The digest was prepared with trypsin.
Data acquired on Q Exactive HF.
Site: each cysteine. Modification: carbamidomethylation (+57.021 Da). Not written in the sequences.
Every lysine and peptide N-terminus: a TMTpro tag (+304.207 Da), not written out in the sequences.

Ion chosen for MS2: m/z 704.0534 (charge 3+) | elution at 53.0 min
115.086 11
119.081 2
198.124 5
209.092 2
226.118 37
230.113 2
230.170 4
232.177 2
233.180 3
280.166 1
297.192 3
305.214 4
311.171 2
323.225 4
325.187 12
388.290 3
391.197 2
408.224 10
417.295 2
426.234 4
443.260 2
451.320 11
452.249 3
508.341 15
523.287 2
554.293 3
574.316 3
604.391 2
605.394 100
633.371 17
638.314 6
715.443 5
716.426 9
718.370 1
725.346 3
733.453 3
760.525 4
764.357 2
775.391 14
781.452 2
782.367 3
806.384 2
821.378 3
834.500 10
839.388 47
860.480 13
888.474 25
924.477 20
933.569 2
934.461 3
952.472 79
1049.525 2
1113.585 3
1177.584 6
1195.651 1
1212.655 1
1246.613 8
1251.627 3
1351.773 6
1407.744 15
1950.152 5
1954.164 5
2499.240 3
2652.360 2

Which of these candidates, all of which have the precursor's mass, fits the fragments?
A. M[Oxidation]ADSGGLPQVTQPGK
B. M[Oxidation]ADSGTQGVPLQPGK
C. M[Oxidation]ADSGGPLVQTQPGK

Answer: A, M[Oxidation]ADSGGLPQVTQPGK.

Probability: 99%
Matched peaks: int PQ-CO at 198.12; int PQ at 226.12; int TQ at 230.11; intact tag at 305.21; int PQV at 325.19; int PQVT at 426.23; y1 at 451.32; b1 at 452.25; y2 at 508.34; b2 at 523.29; int PQVTQ at 554.29; b3-CH4SO at 574.32; y3 at 605.39; b3 at 638.31; y4-H2O at 715.44; y4-NH3 at 716.43; b5-CH4SO at 718.37; b4 at 725.35; y4 at 733.45; b5-H2O at 764.36; b6-CH4SO at 775.39; b5 at 782.37; b6-H2O at 821.38; y5 at 834.50; b6 at 839.39; b7-CH4SO at 888.47; a7 at 924.48; y6 at 933.57; b7-H2O at 934.46; b7 at 952.47; b8 at 1049.53; b9-CH4SO at 1113.59; b9 at 1177.58; b10-CH4SO at 1212.66